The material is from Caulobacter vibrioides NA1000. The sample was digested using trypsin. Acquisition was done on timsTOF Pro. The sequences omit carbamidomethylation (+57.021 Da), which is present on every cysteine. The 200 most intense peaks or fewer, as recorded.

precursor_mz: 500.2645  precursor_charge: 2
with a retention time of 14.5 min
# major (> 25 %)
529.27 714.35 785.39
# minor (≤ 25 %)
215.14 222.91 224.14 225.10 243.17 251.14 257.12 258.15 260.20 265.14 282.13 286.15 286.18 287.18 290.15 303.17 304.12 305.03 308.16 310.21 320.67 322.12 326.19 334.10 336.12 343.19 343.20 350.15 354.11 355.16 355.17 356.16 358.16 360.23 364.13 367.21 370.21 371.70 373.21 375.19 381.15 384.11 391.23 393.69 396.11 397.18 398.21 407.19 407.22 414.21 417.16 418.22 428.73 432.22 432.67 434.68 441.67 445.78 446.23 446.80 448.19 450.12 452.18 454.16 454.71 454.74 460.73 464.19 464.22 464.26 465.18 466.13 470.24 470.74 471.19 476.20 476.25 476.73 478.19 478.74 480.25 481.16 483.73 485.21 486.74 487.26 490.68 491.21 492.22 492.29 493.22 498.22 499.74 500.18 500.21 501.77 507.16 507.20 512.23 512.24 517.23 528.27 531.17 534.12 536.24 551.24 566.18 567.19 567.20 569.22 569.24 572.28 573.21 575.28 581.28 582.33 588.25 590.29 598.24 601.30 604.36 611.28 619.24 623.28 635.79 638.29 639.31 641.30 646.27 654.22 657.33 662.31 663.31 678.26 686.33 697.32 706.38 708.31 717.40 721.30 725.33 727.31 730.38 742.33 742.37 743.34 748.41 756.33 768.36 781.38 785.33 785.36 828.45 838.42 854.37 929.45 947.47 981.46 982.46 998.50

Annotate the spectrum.
303.17 (y_2) | 432.22 (y_3) | 529.27 (y_4) | 265.14 (y_4++) | 657.33 (y_5) | 714.35 (y_6) | 785.39 (y_7) | 215.14 (b_2) | 286.18 (b_3) | 343.20 (b_4) | 286.15 (y_2-NH3) | 414.21 (y_3-H2O) | 512.24 (y_4-NH3) | 639.31 (y_5-H2O) | 697.32 (y_6-NH3) | 768.36 (y_7-NH3) | 257.12 (int(AGQ)) | 355.16 (int(QPE)) | 370.21 (int(LAGQ))

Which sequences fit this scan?
TLAGQPEQR (99%)